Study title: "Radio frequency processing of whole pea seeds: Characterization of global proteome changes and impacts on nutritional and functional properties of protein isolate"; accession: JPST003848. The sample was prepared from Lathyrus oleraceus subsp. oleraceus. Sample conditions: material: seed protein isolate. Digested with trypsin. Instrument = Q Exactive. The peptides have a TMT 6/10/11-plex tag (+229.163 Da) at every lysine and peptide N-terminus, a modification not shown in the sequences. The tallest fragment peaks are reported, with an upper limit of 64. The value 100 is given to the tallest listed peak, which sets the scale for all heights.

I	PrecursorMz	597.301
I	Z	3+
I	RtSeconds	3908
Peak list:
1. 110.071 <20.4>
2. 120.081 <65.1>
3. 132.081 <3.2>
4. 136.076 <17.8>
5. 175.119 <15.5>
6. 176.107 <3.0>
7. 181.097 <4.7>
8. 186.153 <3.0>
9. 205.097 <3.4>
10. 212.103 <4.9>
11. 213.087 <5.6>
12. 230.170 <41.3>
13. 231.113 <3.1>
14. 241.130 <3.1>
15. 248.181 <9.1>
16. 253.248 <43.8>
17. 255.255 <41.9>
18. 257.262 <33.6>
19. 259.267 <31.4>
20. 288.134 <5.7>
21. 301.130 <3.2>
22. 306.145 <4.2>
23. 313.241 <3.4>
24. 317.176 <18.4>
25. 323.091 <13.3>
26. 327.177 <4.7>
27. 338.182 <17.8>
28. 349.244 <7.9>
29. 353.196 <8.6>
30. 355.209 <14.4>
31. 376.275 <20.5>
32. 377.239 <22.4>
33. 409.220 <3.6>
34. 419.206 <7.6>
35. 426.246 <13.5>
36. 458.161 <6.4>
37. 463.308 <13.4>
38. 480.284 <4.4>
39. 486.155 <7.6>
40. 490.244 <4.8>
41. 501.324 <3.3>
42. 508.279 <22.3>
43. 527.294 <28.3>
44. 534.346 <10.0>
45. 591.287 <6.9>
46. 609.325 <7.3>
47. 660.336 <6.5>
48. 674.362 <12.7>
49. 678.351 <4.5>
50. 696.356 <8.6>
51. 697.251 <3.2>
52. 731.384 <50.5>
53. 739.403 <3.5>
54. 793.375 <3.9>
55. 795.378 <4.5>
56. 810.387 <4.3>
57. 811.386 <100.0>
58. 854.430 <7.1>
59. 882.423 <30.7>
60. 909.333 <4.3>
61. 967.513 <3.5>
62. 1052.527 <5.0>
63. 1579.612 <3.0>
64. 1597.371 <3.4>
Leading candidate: FMTSDALGFTAPM(ox)R, probability 0.99
Modifications: oxidation on M13 | Chemical formula: C76[13C]4H125N18[15N]O23S2 | Theoretical neutral mass: 1788.8742 Da | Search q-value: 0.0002 | Precursor neutral mass: 1788.881 Da | Residues whose order the peaks leave open: P12-M13
Explained peaks: 811.386 = b5 | 120.081 = imm F | 731.384 = y7-CH4SO | 230.170 = whole tag | 882.423 = b6 | 527.294 = y5-CH4SO | 377.239 = b1 | 508.279 = b2 | 175.119 = y1 | 355.209 = y3-CH4SO | 426.246 = y4-CH4SO | 674.362 = y6-CH4SO | 696.356 = b4 | 349.244 = a1 | 419.206 = y3 | 609.325 = b3 | 854.430 = a6 | 591.287 = y5 | 288.134 = internal-GFT-H2O | 1052.527 = b8 | 490.244 = y4 | 678.351 = b4-H2O | 795.378 = y7 | 480.284 = a2 | 306.145 = internal-GFT | 793.375 = b5-H2O